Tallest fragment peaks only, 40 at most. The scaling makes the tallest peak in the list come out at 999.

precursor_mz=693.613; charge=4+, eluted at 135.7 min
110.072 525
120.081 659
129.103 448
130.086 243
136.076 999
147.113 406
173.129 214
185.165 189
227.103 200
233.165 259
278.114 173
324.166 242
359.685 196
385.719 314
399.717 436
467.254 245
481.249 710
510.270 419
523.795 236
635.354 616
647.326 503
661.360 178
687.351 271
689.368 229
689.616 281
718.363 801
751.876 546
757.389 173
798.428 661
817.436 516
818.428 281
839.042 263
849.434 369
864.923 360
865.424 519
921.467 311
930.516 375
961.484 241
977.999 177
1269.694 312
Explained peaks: 110.072 is H immonium | 136.076 is Y immonium | 227.103 is EP internal | 324.166 is y5^2+ | 359.685 is y6^2+ | 399.717 is b6^2+ | 481.249 is b7^2+ | 510.270 is y4 | 635.354 is y11^2+ | 647.326 is y5 | 661.360 is b5 | 687.351 is b11^2+ | 718.363 is y6 | 751.876 is b12^2+ | 798.428 is b6 | 817.436 is y7 | 849.434 is y15^2+ | 864.923 is b14^2+ | 865.424 is b14^2+ M+1 | 921.467 is b15^2+ | 930.516 is y8 | 961.484 is b7 | 977.999 is b16^2+ | 1269.694 is y11
Assignment: YVERIHYIGQNEPELLVAHAYTR
Reliability: 99%
Other candidates: none found
PTMs: none
Elemental formula: C126H191N35O36
Calculated mass: 2770.4191 Da
Explained intensity: 69%
From protein: Heme oxygenase 2 (HMOX2, P30519)
Protein's organism: Homo sapiens
Precursor neutral mass: 2770.423 Da
Stretches of unproven order: Y1-I5, G9-N11, P13-E14, A20-R23

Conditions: The sample was sourced from Homo sapiens. Sample details: method: Q Exactive, LC-MS/MS. Cleaved with trypsin. The data were collected using HCD fragmentation.